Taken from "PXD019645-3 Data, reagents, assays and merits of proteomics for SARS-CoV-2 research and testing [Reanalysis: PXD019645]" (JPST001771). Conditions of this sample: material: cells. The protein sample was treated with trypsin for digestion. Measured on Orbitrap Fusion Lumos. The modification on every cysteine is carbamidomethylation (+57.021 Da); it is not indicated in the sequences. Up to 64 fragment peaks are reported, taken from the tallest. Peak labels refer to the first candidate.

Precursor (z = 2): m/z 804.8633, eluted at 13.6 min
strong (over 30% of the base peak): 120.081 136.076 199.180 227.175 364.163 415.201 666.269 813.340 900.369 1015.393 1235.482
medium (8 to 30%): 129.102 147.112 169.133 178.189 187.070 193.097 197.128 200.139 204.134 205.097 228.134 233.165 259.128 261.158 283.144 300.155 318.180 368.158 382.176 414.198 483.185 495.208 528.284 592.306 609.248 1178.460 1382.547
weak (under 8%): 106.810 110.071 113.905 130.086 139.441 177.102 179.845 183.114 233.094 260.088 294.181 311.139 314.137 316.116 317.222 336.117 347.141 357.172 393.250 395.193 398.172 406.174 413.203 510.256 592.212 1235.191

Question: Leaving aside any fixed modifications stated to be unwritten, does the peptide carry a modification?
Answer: Modifications to report: none.

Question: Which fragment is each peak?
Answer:
120.081: imm. F
129.102: y(1)-H2O+
130.086: y(1)-NH3+
136.076: imm. Y
147.112: y(1)+
177.102: internal FG-CO
199.180: a(2)+
204.134: y(2)+
205.097: internal FG
227.175: b(2)+
233.165: internal LF-CO
261.158: internal LF
318.180: internal LFG
336.117: internal GYD
347.141: y(3)-NH3+
364.163: y(3)+
368.158: internal FGY
406.174: internal SFGN
483.185: internal FGYD
495.208: y(4)+
609.248: y(5)+
666.269: y(6)+
813.340: y(7)+
900.369: y(8)+
1015.393: y(9)+
1178.460: y(10)+
1235.482: y(11)+
1382.547: y(12)+

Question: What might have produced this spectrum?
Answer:
1) LLFGYDSFGNMCGK, 99%

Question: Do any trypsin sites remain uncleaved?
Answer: No site was missed.

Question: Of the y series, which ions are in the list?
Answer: y1, y2, y3, y4, y5, y6, y7, y8, y9, y10, y11 and y12.

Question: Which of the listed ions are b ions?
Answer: b2.